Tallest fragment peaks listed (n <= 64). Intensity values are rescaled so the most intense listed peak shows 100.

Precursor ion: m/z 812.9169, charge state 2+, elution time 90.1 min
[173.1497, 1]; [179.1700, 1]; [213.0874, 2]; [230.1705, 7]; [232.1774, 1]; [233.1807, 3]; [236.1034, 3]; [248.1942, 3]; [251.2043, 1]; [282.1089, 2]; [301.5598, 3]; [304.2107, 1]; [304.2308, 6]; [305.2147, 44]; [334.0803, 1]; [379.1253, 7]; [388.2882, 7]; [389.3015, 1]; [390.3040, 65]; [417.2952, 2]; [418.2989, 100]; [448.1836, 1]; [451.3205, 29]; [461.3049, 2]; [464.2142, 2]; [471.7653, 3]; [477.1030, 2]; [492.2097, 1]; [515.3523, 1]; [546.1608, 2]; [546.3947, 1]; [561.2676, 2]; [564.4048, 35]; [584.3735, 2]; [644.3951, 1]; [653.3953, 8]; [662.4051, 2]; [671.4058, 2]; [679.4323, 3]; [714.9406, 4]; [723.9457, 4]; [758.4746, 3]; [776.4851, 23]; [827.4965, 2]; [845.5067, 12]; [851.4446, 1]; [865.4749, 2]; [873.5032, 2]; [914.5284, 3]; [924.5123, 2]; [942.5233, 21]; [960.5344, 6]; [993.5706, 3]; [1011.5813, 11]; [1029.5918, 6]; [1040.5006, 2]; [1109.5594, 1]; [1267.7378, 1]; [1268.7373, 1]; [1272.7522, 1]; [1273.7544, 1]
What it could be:
- (+304.21)-IPS(+79.97)S(+79.97)PDLK(+304.21) | very high, 99%
Molecular formula: C54[13C]14H117N11[15N]4O25P2
Calculated mass: 1623.8171 Da
Mass error: +1.3 ppm
Explained intensity: 68%
Backbone bonds with an ion: 6 of 7
Protein: Potassium voltage-gated channel subfamily A member 2 (Kcna2, P63141)
Organism: Mus musculus
Measured neutral mass: 1623.819 Da
Order taken from the database: none
Matched peaks: 451.3205 y(1), 564.4048 y(2), 679.4323 y(3), 776.4851 y(4), 418.2989 b(1), 515.3523 b(2), 546.3947 y(2)-H2O, 662.4051 y(3)-NH3, 758.4746 y(4)-H2O, 845.5067 y(5)-H3PO4, 1109.5594 y(7)-H3PO4, 584.3735 b(3)-H3PO4, 390.3040 a(1), 213.0874 int. PD, 305.2147 cleaved tag

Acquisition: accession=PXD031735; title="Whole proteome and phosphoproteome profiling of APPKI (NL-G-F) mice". The sample was obtained from Mus musculus. Conditions of this sample: material: brain. Proteins were subjected to digestion with trypsin. Recorded with HCD fragmentation (instrument: Q Exactive HF).